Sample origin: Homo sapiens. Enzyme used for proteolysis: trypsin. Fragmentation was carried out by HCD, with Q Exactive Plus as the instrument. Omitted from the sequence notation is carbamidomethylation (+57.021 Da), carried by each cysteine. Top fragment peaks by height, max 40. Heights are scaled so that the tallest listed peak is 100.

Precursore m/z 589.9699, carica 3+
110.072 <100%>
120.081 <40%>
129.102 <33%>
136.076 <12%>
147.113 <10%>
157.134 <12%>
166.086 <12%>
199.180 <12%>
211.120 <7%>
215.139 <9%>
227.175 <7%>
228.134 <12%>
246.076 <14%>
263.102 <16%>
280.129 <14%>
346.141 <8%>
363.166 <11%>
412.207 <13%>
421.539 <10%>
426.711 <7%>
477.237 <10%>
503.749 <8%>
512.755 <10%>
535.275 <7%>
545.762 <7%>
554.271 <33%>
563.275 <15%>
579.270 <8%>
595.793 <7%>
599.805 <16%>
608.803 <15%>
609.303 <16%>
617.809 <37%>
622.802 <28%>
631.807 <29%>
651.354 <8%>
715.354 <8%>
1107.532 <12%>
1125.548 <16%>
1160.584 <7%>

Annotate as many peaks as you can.
imm H = 110.07, imm F = 120.08, y1 = 166.09, int. IL-CO = 199.18, int. IL = 227.18, int. LN = 228.13, y2-NH3 = 263.10, y2 = 280.13, b7^2 = 426.71, b8^2 = 477.24, b9-H2O^2 = 503.75, b9^2 = 512.76, b10-H2O^2 = 554.27, b10^2 = 563.28, b11-H2O^2 = 622.80, b11^2 = 631.81, b6-CH4SO = 651.35, b6 = 715.35, b10-H2O = 1107.53, b10 = 1125.55

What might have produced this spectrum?
RPIM(+15.99)SNHTATHILNF (99%)

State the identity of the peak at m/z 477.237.
The ion at m/z 477.237 is b8^2, corresponding to the first 8 residues (RPIMSNHT), charge 2+.